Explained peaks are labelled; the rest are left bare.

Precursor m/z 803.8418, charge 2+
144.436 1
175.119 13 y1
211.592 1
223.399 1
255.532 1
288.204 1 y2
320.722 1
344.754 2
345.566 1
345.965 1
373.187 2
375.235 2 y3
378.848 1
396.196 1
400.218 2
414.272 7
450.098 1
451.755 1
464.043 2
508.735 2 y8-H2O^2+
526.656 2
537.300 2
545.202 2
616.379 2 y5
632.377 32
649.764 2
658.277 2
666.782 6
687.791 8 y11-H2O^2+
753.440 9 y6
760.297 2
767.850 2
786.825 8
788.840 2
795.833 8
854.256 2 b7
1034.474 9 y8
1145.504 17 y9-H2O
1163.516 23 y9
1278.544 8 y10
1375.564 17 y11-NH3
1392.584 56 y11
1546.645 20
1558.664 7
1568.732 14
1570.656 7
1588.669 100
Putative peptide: VDNDENEHQLSLR plus a calcium ion in place of two protons (+37.947 Da), site not determined
ID confidence: very likely
Taxon: Mus musculus

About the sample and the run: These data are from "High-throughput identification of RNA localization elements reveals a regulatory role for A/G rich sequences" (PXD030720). Biological source: Mus musculus. Sample details: material: RNA pull-down eluate from differentiated neuronal cell lysate; extract: desthiobiotinylated RNA affinity purification. Digest: trypsin. The instrument in this experiment was Q Exactive HF. The software merged each recognised isotope cluster into one peak at charge 1.